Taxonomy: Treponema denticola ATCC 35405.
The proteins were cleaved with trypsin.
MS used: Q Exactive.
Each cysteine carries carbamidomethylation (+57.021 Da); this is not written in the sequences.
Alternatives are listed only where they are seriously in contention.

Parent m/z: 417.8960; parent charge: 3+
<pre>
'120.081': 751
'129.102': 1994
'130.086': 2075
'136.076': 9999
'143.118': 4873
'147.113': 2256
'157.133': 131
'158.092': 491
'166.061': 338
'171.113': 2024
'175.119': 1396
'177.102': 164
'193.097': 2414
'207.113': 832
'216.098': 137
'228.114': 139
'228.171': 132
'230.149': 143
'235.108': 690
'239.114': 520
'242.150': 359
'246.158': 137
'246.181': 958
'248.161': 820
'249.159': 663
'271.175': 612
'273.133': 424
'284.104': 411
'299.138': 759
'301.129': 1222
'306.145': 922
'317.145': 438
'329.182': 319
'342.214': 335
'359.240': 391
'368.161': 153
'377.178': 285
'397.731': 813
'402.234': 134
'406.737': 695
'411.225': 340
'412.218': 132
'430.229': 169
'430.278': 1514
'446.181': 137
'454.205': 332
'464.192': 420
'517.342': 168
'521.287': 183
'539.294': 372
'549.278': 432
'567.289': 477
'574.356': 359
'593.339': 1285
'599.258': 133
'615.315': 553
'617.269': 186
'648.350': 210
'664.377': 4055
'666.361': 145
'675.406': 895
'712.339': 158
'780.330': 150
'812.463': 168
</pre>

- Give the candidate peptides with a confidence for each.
  LYYHTSAGIVK
Est. probability: 98%

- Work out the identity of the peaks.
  {"y1": 147.113, "y2": 246.181, "y6": 574.356, "y7": 675.406, "y8": 812.463, "y8++": 406.737, "y1-H2O": 129.102, "y1-NH3": 130.086, "y2-H2O": 228.171, "y8-H2O++": 397.731, "a2": 249.159, "parent-NH3+++": 412.218, "internal SAG": 216.098, "internal AGI": 242.150, "internal TSAG": 317.145, "internal SAGI": 329.182, "internal YYH": 464.192, "Y immonium": 136.076}

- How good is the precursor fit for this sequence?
  From the calculated m/z, 417.8959, an error of +0.2 ppm follows.

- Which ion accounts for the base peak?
  The ion Y immonium gives the peak at m/z 136.076; it corresponds to the immonium ion of tyrosine.

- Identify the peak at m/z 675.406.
  Peak m/z 675.406 -> y7: the last 7 residues (TSAGIVK), charge 1+.